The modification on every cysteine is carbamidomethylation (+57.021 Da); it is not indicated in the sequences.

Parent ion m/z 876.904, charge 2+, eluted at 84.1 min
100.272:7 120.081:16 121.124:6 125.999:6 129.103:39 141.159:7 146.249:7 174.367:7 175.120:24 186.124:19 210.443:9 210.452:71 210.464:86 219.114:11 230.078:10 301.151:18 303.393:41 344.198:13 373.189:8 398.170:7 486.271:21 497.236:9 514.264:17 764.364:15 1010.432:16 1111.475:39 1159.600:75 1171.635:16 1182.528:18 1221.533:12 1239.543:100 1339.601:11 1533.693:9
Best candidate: GKDNVGATMDSMELER, 99%
Bond coverage: 8 of 15
From protein: Elongation factor G, mitochondrial (mEFG1, Q9VM33)
Taxon: Drosophila melanogaster
Precursor neutral mass: 1751.793 Da
Order not fixed by the main ion series: G1-K2, N4-V5, M9-D10, S11-E15
Fragment assignments: y_1+ 175.12; b_2+ 186.12; b_3+ 301.15; b_4-NH3+ 398.17; a_5+ 486.27; b_5-NH3+ 497.24; b_5+ 514.26; y_6+ 764.36; y_8+ 1010.43; y_9+ 1111.48; y_10+ 1182.53; y_11-H2O+ 1221.53; y_11+ 1239.54

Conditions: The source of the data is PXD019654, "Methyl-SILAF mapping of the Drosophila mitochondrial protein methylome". Sample organism: Drosophila melanogaster. Protease used: trypsin. Which fragmentation method? HCD.